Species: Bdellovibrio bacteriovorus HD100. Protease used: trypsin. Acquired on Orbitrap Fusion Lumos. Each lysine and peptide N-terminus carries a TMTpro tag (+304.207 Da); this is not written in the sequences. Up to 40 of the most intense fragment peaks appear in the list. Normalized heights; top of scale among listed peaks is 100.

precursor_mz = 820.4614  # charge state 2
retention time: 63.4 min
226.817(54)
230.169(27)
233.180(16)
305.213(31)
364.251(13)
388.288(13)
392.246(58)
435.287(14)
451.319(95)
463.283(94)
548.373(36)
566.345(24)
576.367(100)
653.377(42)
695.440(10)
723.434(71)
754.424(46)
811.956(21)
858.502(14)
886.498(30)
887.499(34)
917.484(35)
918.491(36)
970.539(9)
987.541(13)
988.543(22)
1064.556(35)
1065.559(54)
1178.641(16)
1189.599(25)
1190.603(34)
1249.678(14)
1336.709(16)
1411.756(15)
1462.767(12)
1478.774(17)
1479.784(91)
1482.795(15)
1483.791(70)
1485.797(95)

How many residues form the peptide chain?
Length: 9 residues.

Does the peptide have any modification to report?
No.

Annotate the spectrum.
y1 +K (451.319), y2 +D (566.345), y3 +S (653.377), y4 +T (754.424), y5 +Y (917.484), y6 +F (1064.556), b1 +S (392.246), b2 +A (463.283), b3 +I (576.367), b4 +F (723.434), b5 +Y (886.498), b6 +T (987.541), b8 +SD (1189.599), a1 (364.251), a2 (435.287), a3 (548.373), a4 (695.440), a5 (858.502), tag ion (305.213), b5 isotope (887.499), y5 isotope (918.491), b8 isotope (1190.603)

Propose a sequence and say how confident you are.
SAIFYTSDK
Confidence in the match: confident

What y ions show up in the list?
y1, y2, y3, y4, y5 and y6.

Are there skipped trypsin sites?
Missed cleavages: none.

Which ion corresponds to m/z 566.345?
m/z 566.345: y2, the last 2 residues (DK), charge 1+.

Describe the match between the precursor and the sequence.
The error is -1.9 ppm, given a calculated m/z of 820.4630.